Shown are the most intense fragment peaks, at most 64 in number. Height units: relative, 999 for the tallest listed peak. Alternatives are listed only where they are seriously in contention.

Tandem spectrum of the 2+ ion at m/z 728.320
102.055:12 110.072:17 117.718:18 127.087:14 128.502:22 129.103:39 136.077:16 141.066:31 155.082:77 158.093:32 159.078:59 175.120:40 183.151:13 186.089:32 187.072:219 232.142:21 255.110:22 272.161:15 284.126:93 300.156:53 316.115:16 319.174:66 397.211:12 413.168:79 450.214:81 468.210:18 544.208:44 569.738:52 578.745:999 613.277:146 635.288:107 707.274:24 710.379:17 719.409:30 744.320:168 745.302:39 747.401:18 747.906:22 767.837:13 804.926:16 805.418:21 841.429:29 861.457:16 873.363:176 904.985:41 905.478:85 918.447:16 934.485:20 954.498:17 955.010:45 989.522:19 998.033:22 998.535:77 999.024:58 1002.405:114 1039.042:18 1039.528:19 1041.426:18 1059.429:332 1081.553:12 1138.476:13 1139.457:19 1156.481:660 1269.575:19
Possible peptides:
  GELPGEEMYMSGR (99%)
Modifications: none; Chemical formula: C60H94N16O22S2; Monoisotopic mass: 1454.6170 Da; Share of listed intensity explained: 81%; Bonds covered: 11 of 12; Taxon: Acididesulfobacillus acetoxydans; Order not shown by the fragments: G1-E2
Identified fragments:
102.055 12 immonium E
110.072 17 ?
117.718 18 ?
127.087 14 internal PG-CO
128.502 22 ?
129.103 39 ?
136.077 16 immonium Y
141.066 31 ?
155.082 77 internal PG
158.093 32 y1-NH3
159.078 59 a2
175.120 40 y1
183.151 13 ?
186.089 32 ?
187.072 219 b2
232.142 21 y2
255.110 22 ?
272.161 15 a3
284.126 93 internal PGE
300.156 53 b3
316.115 16 internal GEE
319.174 66 y3
397.211 12 b4
413.168 79 internal PGEE
450.214 81 y4
468.210 18 ?
544.208 44 internal PGEEM
569.738 52 y10-H2O(2+)
578.745 999 y10(2+)
613.277 146 y5
635.288 107 y11(2+)
707.274 24 internal PGEEMY
710.379 17 ?
719.409 30 ?
744.320 168 y6
745.302 39 ?
747.401 18 ?
747.906 22 ?
767.837 13 ?
804.926 16 ?
805.418 21 ?
841.429 29 ?
861.457 16 ?
873.363 176 y7
904.985 41 ?
905.478 85 ?
918.447 16 ?
934.485 20 ?
954.498 17 ?
955.010 45 ?
989.522 19 ?
998.033 22 ?
998.535 77 ?
999.024 58 ?
1002.405 114 y8
1039.042 18 ?
1039.528 19 ?
1041.426 18 y9-H2O
1059.429 332 y9
1081.553 12 ?
1138.476 13 y10-H2O
1139.457 19 y10-NH3
1156.481 660 y10
1269.575 19 y11

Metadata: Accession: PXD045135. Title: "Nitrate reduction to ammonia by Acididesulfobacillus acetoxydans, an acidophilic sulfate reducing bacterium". The sample derives from Acididesulfobacillus acetoxydans. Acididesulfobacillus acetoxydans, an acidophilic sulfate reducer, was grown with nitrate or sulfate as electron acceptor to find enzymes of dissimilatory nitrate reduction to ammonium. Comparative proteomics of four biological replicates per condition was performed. Conditions of this sample: strain: DSM 29876; material: cells; medium: anoxic basal medium with glycerol and yeast extract; time: mid-exponential phase; treatment: nitrate as electron acceptor (20 mM nitrate). The digesting enzyme was trypsin. Acquired on Orbitrap Exploris 480 with HCD.